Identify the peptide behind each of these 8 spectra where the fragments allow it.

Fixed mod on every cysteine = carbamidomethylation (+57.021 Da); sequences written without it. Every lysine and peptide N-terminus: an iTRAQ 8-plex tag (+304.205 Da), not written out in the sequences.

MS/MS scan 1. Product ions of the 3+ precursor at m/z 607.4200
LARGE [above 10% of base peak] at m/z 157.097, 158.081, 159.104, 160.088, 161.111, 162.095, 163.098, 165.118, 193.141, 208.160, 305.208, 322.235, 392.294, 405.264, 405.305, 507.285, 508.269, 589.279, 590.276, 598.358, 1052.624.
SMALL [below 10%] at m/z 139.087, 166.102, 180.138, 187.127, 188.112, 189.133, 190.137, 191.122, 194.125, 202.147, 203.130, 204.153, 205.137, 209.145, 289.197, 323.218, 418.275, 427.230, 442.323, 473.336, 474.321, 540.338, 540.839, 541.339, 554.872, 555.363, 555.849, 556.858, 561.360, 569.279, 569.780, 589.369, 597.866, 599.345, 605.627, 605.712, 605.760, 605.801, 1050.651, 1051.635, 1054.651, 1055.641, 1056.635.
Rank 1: none found

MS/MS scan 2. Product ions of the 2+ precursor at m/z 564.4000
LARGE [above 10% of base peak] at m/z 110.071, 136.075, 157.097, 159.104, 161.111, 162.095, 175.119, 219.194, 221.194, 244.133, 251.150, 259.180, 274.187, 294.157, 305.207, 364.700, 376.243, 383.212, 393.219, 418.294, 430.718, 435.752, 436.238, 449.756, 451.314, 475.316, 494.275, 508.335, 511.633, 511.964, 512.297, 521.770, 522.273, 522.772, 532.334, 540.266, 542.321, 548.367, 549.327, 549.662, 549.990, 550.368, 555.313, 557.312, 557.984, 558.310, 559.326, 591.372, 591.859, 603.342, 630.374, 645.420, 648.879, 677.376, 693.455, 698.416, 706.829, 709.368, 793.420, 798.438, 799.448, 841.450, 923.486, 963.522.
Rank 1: unidentified

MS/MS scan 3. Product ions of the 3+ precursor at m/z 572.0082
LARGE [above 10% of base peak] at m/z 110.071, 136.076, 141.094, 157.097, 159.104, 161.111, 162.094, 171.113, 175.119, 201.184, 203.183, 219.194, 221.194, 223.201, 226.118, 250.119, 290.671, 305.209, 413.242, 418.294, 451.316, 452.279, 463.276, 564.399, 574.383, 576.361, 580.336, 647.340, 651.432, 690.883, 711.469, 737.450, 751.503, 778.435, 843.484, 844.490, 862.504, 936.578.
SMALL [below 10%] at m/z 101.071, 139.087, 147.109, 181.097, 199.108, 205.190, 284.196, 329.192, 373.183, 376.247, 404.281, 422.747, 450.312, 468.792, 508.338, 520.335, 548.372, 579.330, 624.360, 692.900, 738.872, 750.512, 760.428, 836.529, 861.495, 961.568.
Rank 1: FQPTPQFIK - highly likely, 95%
Molecular formula: C68[13C]14H128N18[15N]2O19
Error: -2.8 ppm
Protein: CULlin protein 3 (CUL1_1, B7G6R3)
Stretches of unproven order: P3-T4, P5-Q6
Peak annotations:
101.071: imm(Q)
305.209: intact tag
373.183: internal PQF
451.316: y1
452.279: b1
468.792: y5++
564.399: y2
580.336: b2
711.469: y3
760.428: b4-H2O
778.435: b4
936.578: y5

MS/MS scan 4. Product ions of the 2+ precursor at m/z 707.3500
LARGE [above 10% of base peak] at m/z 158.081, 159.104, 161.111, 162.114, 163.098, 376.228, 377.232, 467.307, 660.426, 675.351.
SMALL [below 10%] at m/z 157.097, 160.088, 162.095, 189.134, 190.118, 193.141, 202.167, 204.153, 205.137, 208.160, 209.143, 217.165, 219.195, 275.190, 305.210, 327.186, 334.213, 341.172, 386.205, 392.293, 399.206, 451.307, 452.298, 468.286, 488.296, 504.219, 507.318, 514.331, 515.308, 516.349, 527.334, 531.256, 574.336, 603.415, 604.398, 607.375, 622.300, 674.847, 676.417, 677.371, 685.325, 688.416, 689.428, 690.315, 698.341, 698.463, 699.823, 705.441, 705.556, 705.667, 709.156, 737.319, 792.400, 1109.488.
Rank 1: unassigned

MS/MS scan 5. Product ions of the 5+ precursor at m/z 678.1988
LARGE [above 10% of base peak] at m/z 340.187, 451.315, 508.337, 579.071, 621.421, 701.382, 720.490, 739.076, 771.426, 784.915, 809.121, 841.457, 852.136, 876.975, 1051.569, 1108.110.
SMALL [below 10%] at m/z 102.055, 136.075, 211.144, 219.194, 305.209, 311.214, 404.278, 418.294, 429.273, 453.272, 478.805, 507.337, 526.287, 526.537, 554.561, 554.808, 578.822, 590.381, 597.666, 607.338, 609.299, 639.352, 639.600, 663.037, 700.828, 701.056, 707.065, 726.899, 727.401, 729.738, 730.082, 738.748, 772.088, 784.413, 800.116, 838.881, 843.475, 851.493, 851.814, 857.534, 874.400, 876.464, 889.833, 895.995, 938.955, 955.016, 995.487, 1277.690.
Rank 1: VVVHDSKDNSTPVDLPLELVLGK - almost certain, 98%
Molecular formula: C131[13C]21H256N37[15N]3O45
Error: -0.4 ppm
Protein: phosphoribosylformylglycinamidine synthase (PHATRDRAFT_17772, B7FQE5)
Stretches of unproven order: V2-T11, P12-V13
Peak annotations:
102.055: imm(E)
211.144: internal LP
305.209: intact tag
311.214: y3++
340.187: internal PLE
404.278: b1
451.315: y1
453.272: internal LPLE
508.337: y2
597.666: b11+++
621.421: y3
663.037: b13+++
701.382: b14+++
720.490: y4
739.076: b15+++
771.426: b16+++
809.121: b17+++
852.136: b18+++
889.833: b19+++
895.995: b11++
1051.569: b14++
1108.110: b15++
1277.690: b18++

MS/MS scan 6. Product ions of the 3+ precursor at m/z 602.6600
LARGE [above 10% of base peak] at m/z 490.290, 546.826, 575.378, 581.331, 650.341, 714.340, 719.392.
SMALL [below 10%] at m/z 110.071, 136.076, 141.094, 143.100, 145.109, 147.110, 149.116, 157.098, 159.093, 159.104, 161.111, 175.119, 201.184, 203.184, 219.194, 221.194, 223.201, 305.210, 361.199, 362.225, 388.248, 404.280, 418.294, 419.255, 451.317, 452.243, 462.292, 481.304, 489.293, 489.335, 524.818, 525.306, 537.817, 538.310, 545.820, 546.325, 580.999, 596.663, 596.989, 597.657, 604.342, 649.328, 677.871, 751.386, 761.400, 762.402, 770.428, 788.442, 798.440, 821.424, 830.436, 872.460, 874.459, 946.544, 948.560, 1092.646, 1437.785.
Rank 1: M[+15.9949]FDPTKTWR - less likely, 30%; something else - more likely than not, 70%
Peak annotations:
159.093: imm(W)
175.119: y1
305.210: intact tag
361.199: y2
452.243: b1
489.293: y5-H2O++
537.817: y6-H2O++
538.310: y6-NH3++
546.826: y6++
581.331: precursor-CH4SO+++
596.663: precursor-H2O+++
596.989: precursor-NH3+++
604.342: y7++
650.341: b3-CH4SO
677.871: y8++
714.340: b3
1092.646: y6

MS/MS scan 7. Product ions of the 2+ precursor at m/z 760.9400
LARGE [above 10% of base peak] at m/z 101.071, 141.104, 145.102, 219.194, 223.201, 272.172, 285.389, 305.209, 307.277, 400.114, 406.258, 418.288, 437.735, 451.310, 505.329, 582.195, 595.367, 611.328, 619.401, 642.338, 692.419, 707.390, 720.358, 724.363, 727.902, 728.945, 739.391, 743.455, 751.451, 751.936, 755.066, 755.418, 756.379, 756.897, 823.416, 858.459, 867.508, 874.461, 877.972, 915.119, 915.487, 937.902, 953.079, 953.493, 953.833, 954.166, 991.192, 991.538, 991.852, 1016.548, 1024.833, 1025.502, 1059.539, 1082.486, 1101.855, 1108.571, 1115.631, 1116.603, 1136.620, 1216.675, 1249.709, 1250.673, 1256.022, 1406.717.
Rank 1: TVFNEQILPR - about even, 40%; something else - about even, 60%
Peak annotations:
101.071: imm(Q)
272.172: y2
406.258: b1
505.329: b2
751.936: precursor-H2O++
1016.548: y8
1115.631: y9
1136.620: b7
1249.709: b8

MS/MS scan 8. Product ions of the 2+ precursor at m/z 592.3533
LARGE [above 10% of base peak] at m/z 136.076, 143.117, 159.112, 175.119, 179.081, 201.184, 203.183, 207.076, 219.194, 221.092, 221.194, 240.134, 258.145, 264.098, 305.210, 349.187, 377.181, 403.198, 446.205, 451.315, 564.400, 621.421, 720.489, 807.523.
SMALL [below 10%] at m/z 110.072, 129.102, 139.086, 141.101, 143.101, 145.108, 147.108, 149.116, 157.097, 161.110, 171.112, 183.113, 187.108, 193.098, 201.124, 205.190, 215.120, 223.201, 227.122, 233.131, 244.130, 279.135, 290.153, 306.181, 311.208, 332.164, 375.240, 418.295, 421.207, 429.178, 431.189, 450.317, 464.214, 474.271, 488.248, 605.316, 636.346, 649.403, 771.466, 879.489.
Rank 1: no confident match

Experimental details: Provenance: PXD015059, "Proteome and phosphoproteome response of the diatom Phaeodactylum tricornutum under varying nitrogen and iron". Origin (species): Phaeodactylum tricornutum. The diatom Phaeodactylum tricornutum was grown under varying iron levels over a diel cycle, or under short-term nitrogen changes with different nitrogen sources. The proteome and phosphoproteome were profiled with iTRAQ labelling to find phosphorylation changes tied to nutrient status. Digested with trypsin. Note that the instrument was LTQ Orbitrap Velos.